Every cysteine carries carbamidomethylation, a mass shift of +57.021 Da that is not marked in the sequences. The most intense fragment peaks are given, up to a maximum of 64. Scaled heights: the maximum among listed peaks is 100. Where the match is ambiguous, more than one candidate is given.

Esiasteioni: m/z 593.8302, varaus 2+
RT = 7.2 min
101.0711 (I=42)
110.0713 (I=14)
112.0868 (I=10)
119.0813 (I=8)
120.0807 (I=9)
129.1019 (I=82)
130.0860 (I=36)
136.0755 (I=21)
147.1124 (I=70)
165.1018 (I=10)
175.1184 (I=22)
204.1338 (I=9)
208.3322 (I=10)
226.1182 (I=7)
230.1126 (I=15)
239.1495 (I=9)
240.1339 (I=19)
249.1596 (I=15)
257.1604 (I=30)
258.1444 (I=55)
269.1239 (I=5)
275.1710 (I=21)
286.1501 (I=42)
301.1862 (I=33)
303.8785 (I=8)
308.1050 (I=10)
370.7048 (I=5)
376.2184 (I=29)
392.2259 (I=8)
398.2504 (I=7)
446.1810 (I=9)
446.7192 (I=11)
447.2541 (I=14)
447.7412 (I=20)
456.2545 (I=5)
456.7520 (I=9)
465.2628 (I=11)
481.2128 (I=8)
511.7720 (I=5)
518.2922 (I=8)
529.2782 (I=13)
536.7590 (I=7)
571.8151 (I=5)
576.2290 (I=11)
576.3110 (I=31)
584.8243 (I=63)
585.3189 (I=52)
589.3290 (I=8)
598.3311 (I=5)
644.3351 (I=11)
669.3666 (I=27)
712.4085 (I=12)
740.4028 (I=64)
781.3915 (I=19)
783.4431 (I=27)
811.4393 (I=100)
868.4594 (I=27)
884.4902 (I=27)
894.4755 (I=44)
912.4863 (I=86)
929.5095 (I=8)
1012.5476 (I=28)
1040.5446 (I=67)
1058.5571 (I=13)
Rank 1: LQREAAAATQK
Match probability: 99%
Modifications: none
Explained intensity: 73%
Bonds covered: 7 of 10
Source protein: Plectin (PLEC, Q15149)
Order not shown by the fragments: L1-R3, E4-A5
What each peak is:
mz,ion
811.4393,b8
912.4863,b9
129.1019,y1-H2O
147.1124,y1
1040.5446,b10
740.4028,b7
584.8243,parent-H2O++
258.1444,y2-NH3
585.3189,parent-NH3++
894.4755,b9-H2O
101.0711,Q immonium
286.1501,internal-RE
130.0860,y1-NH3
257.1604,y2-H2O
376.2184,y3
1012.5476,a10
669.3666,b6
884.4902,a9
783.4431,a8
275.1710,y2
447.7412,b9-H2O++
230.1126,internal-TQ
447.2541,y4
712.4085,a7
112.0868,R-NH3 immonium
456.7520,b9++
518.2922,y5
589.3290,y6
398.2504,b3
511.7720,b10-H2O++
598.3311,b5
370.7048,b7++

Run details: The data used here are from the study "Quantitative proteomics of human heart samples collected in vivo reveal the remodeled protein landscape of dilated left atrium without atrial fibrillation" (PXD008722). The sample was taken from Homo sapiens. Experimental condition: material: right atrium biopsy; clinical group: mitral valve regurgitation; fraction: 12. Protease: trypsin. Tandem mass spectra were obtained on Q Exactive by means of HCD fragmentation.